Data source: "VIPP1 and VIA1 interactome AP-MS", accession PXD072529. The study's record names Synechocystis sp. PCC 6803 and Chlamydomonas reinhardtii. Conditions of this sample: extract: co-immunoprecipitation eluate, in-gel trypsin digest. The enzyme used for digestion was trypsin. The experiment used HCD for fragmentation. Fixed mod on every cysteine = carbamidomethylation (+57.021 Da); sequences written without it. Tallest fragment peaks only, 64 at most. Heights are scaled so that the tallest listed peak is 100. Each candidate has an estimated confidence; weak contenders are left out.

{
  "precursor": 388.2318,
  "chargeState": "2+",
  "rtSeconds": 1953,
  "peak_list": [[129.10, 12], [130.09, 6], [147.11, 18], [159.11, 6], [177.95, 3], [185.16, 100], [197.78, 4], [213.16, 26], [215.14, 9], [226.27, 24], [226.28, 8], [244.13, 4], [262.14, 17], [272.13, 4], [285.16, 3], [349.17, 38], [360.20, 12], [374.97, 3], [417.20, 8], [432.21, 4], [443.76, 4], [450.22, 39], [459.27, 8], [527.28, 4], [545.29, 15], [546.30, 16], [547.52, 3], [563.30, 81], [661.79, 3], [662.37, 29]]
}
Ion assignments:
147.11: y1
262.14: y2
349.17: y3
450.22: y4
563.30: y5
662.37: y6
213.16: b2
129.10: y1-H2O
130.09: y1-NH3
244.13: y2-H2O
432.21: y4-H2O
545.29: y5-H2O
185.16: a2
215.14: int. LT
417.20: int. LTSD
Leading candidate: LVLTSDK - very strong
Error: +0.4 ppm
Protein's organism: Chlamydomonas reinhardtii
Precursor neutral mass: 774.449 Da
Residues the ladder does not order: none